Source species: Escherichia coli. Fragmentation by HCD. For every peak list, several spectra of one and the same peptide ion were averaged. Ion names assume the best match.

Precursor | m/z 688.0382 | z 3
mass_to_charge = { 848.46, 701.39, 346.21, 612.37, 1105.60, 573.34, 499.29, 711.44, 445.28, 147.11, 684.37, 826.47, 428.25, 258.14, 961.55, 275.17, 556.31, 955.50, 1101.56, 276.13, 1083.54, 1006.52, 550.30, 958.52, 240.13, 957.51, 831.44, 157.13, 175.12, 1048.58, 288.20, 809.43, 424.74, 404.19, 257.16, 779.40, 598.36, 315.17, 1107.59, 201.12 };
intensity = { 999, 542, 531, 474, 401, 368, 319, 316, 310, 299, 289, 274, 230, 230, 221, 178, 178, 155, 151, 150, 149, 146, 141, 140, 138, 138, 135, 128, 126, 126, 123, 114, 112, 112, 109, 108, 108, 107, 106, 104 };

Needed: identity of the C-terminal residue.
Lysine (K).

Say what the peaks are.
- 147.11: y1
- 275.17: y2
- 346.21: y3
- 445.28: y4
- 573.34: y5
- 701.39: y6
- 848.46: y7
- 424.74: y7 2+
- 961.55: y8
- 1048.58: y9
- 1105.60: y10
- 315.17: b3
- 428.25: b4
- 499.29: b5
- 612.37: b6
- 711.44: b7
- 826.47: b8
- 957.51: b9
- 1101.56: b11
- 257.16: y2-H2O
- 258.14: y2-NH3
- 556.31: y5-NH3
- 684.37: y6-NH3
- 831.44: y7-NH3
- 1083.54: b11-H2O
- 201.12: internal SL
- 276.13: internal FQ
- 404.19: internal FQQ
- 958.52: b9 13C

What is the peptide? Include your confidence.
ADKIAIVN(deam)MGSLFQQVAQK [firm]

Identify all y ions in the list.
y1, y2, y3, y4, y5, y6, y7, y8, y9 and y10.

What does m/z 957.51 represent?
The identity of the m/z 957.51 peak is b9: the first 9 residues (ADKIAIVNM), charge 1+.